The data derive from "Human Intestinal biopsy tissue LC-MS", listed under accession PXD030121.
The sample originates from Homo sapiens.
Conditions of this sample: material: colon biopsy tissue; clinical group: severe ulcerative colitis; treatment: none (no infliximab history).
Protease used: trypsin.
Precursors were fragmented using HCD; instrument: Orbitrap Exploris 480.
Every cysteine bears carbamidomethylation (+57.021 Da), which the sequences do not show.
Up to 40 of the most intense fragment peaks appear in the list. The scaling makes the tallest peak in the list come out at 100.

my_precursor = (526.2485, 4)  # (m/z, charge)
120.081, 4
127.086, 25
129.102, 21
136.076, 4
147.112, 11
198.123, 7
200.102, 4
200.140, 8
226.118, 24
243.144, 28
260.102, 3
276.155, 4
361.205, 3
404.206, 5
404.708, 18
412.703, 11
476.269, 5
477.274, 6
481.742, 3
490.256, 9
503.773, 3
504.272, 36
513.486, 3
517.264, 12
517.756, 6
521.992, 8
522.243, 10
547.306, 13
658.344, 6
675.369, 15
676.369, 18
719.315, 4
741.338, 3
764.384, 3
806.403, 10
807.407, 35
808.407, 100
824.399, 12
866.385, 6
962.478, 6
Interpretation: KNNHQEDKIEFDNEVDK [probable, 90%]
PTMs: none | Formula: C88H136N26O34 | Calculated mass: 2100.9712 Da | Precursor mass error: -3.0 ppm | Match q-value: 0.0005 | Source protein: Receptor-type tyrosine-protein phosphatase C (PTPRC, P08575) | Measured neutral mass: 2100.965 Da | Residues whose order the peaks leave open: K1-N2, N3-D7, K8-F11, D12-N13, V15-D16
Peak labels: 147.112 (y1), 361.205 (y3), 490.256 (y4), 719.315 (y6), 243.144 (b2), 866.385 (b7), 129.102 (y1-H2O), 226.118 (b2-NH3), 741.338 (b12-NH3^2+), 521.992 (parent-NH3^4+), 120.081 (imm F), 522.243 (parent-NH3^4+ M+1)